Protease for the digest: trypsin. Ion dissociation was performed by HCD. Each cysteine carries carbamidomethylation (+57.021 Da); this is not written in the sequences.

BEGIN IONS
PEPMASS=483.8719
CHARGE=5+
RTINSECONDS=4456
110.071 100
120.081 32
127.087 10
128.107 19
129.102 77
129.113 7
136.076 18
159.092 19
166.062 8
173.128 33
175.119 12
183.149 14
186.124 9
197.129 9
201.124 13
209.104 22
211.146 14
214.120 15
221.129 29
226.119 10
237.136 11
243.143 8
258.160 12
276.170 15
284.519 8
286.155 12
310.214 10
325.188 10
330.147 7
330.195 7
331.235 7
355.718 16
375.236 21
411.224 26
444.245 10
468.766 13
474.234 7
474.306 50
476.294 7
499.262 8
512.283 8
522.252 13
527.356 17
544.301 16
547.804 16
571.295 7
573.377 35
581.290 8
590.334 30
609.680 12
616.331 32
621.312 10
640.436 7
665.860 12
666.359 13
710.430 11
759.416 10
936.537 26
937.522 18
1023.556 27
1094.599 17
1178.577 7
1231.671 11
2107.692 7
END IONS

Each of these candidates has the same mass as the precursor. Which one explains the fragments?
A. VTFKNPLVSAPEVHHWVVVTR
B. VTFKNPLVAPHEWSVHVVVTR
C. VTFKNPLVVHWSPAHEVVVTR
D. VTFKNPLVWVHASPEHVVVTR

Answer: D
Matched b and y fragment ions: 8 for A, 10 for B, 10 for C and 21 for D.

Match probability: 99%
Fragment matches:
110.071,imm H
474.306,y4
573.377,y5
173.128,a2
120.081,imm F
616.331,y11 2+
590.334,b5
1023.556,y9
936.537,y8
411.224,y11 3+
209.104,HA internal
375.236,y3
159.092,imm W
1094.599,y10
547.804,y10 2+
355.718,y6 2+
276.170,y2
211.146,PL internal
183.149,PL-CO internal
468.766,y8 2+
201.124,b2
666.359,y12 2+ iso1
175.119,y1
665.860,y12 2+
286.155,VW internal
258.160,y2-H2O
237.136,VH internal
710.430,y6
1231.671,y11
444.245,y12 3+
325.188,NPL internal
310.214,PLV internal
512.283,y9 2+
129.113,imm R
476.294,b4